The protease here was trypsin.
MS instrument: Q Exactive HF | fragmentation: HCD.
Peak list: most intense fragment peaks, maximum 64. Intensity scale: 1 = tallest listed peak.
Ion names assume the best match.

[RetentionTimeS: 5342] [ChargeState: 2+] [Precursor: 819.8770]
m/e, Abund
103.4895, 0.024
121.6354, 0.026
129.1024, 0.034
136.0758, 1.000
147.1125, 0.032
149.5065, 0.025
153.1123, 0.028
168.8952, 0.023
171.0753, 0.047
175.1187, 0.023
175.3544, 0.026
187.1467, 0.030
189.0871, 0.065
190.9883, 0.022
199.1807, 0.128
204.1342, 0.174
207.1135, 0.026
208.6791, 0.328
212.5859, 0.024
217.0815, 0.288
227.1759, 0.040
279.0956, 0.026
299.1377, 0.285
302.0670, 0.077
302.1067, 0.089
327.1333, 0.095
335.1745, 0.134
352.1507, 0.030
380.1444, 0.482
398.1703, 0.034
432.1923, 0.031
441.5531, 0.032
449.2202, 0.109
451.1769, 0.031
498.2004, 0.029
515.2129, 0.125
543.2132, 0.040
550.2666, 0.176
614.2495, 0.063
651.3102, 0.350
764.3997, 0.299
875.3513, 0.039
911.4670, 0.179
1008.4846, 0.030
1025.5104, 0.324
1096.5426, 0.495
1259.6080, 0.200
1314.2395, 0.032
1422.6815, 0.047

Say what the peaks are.
y1-H2O (129.1024), immonium Y (136.0758), y1 (147.1125), a2 (189.0871), y2 (204.1342), b2 (217.0815), int DY (279.0956), int YY-CO (299.1377), int YY (327.1333), y3 (335.1745), a3 (352.1507), b3 (380.1444), int YYA (398.1703), y4-NH3 (432.1923), y4 (449.2202), a4 (515.2129), b4 (543.2132), y5 (550.2666), b5 (614.2495), y6 (651.3102), y7 (764.3997), b7 (875.3513), y8 (911.4670), y9-NH3 (1008.4846), y9 (1025.5104), y10 (1096.5426), y11 (1259.6080), y12 (1422.6815)

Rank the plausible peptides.
TDYYANFLTTNMGK, 0.99

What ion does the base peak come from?
The annotation at m/z 136.0758 is immonium Y, which stands for the immonium ion of tyrosine.

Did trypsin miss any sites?
None were missed.